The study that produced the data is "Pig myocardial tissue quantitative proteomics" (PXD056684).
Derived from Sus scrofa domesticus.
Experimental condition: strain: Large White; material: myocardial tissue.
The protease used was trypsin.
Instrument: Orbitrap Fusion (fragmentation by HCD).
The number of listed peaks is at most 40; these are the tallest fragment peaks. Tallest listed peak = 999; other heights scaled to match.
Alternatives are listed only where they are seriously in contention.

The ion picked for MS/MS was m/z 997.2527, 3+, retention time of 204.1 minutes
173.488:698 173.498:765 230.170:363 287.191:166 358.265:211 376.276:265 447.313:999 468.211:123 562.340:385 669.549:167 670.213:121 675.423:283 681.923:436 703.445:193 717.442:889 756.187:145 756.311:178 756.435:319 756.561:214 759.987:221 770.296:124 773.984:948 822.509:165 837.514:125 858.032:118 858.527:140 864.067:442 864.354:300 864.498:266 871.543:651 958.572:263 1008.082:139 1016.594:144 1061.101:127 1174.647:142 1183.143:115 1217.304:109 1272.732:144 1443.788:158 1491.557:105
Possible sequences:
- [+229.1629]-GVAGALRPLVQAALPATSESPVLDAK[+229.1629] (0.99)
Mods: a TMT 6/10/11-plex tag on the N-terminus and a TMT 6/10/11-plex tag on K26; Elemental formula: C128[13C]8H231N33[15N]2O39; Calculated monoisotopic mass: 2988.7378 Da; Cleavages seen: 13 of 25; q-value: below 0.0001
Annotation: y2+ = 447.313, b14++ = 773.984, b13++ = 717.442, y6+ = 871.543, b12++ = 681.923, y3+ = 562.340, intact tag = 230.170, y4+ = 675.423, y1+ = 376.276, y7+ = 958.572, a2+ = 358.265, b1+ = 287.191, b15++ = 822.509, y12+ = 1443.788, b19++ = 1016.594, y9+ = 1174.647, b16++ iso1 = 858.527, b19-NH3++ = 1008.082, b7-NH3+ = 837.514, b16++ = 858.032